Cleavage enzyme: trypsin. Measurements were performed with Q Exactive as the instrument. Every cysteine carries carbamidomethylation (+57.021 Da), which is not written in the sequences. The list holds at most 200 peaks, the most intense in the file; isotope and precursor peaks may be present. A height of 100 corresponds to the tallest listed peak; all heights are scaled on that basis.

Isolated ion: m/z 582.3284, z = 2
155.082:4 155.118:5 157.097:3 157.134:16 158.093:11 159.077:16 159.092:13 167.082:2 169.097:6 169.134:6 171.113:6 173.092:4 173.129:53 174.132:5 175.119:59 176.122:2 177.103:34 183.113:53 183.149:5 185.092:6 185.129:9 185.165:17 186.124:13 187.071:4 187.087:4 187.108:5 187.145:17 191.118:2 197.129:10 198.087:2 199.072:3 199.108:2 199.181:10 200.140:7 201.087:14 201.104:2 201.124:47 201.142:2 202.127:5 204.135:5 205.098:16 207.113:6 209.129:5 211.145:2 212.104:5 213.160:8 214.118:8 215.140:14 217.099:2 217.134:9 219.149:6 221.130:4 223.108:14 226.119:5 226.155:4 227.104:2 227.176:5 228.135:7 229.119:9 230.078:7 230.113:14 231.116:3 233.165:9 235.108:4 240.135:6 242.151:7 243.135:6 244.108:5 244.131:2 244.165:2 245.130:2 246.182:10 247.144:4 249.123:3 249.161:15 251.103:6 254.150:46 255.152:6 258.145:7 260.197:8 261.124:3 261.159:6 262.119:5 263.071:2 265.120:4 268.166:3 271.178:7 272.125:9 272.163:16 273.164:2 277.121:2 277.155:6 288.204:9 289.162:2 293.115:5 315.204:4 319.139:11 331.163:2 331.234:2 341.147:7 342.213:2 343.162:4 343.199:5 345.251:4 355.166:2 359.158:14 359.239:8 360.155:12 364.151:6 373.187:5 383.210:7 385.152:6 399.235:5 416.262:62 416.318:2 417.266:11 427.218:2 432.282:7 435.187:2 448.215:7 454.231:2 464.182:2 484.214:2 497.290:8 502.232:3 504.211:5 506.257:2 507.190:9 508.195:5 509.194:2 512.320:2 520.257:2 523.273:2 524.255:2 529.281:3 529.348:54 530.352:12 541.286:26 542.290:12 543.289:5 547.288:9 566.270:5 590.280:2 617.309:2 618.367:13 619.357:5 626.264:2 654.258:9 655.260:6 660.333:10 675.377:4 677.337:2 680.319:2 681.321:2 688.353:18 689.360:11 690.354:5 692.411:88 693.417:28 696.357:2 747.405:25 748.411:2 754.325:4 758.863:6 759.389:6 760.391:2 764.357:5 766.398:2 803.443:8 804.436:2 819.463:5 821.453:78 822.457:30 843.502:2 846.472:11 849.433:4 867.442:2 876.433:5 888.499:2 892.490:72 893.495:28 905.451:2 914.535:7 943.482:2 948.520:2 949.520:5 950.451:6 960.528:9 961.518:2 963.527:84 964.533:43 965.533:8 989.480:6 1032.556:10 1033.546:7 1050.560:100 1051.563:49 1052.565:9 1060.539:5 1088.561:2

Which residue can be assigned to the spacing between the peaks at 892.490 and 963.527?
For a gap of 71.037, the match is alanine (A), with residue mass 71.037.

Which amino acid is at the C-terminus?
R = arginine.

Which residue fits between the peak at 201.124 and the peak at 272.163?
A difference of 71.039 is observed; it matches alanine (A), residue mass 71.037.

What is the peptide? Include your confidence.
ISAAEYLGALR
Confidence in the match: very high, 99%

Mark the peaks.
int. AL-CO (157.134), y1-NH3+ (158.093), int. SA (159.077), int. LG (171.113), int. AE-CO (173.092), a2+ (173.129), a2+ M+1 (174.132), y1+ (175.119), y1+ M+1 (176.122), b2-H2O+ (183.113), int. AL (185.129), int. AE (201.087), b2+ (201.124), b2+ M+1 (202.127), int. SAA-H2O (212.104), int. SAA (230.113), int. SAA M+1 (231.116), int. LGA (242.151), a3+ (244.165), int. YL-CO (249.161), b3-H2O+ (254.150), b3-H2O+ M+1 (255.152), int. EY-CO (265.120), y2-NH3+ (271.178), int. AAE (272.125), b3+ (272.163), b3+ M+1 (273.164), int. YL (277.155), y2+ (288.204), int. EY (293.115), a4+ (315.204), y3-NH3+ (342.213), b4+ (343.199), int. SAAE (359.158), y3+ (359.239), int. AEY (364.151), y4-NH3+ (399.235), y4+ (416.262), y4+ M+1 (417.266), int. AAEY (435.187), b5-H2O+ (454.231), y5-NH3+ (512.320), y5+ (529.348), y5+ M+1 (530.352), y6-NH3+ (675.377), y6+ (692.411), y6+ M+1 (693.417), y7-H2O+ (803.443), y7+ (821.453), y7+ M+1 (822.457), y8+ (892.490), y8+ M+1 (893.495), y9+ (963.527), y9+ M+1 (964.533), y9+ M+2 (965.533), y10-H2O+ (1032.556), y10+ (1050.560), y10+ M+1 (1051.563), y10+ M+2 (1052.565)

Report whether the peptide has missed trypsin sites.
No, none.

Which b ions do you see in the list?
b2, b3 and b4.